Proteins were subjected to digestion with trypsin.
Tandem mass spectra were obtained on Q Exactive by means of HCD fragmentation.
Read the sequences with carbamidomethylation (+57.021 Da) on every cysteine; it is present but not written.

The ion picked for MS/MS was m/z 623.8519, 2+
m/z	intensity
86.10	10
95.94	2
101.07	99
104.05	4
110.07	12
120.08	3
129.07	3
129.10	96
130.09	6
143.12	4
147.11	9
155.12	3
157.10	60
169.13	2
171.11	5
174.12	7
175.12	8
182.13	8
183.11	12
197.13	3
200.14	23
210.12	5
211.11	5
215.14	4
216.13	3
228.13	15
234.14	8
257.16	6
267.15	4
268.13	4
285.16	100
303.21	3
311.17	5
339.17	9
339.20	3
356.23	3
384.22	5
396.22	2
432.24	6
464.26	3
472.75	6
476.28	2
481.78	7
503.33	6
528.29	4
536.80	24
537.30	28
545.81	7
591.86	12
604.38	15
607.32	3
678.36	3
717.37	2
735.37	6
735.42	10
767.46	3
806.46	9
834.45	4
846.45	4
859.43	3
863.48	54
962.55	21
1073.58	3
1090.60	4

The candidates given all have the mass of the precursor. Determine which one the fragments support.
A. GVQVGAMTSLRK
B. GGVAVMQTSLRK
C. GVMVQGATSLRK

Best fit: A
Matches (b and y ions) = 15 for A, 10 for B and 7 for C.

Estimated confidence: confident
Explained peaks:
86.10	imm(L/I)
101.07	imm(Q)
104.05	imm(M)
129.07	GA internal
129.10	a2
130.09	y1-NH3
147.11	y1
157.10	b2
200.14	VQ-CO internal
228.13	VQ internal
257.16	a3
267.15	b3-H2O
268.13	b3-NH3
285.16	b3
303.21	y2
356.23	a4
384.22	b4
432.24	y8++
481.78	y9++
503.33	y4
536.80	y10-H2O++
537.30	y10-NH3++
545.81	y10++
604.38	y5
735.42	y6
806.46	y7
846.45	y8-NH3
863.48	y8
962.55	y9
1073.58	y10-NH3
1090.60	y10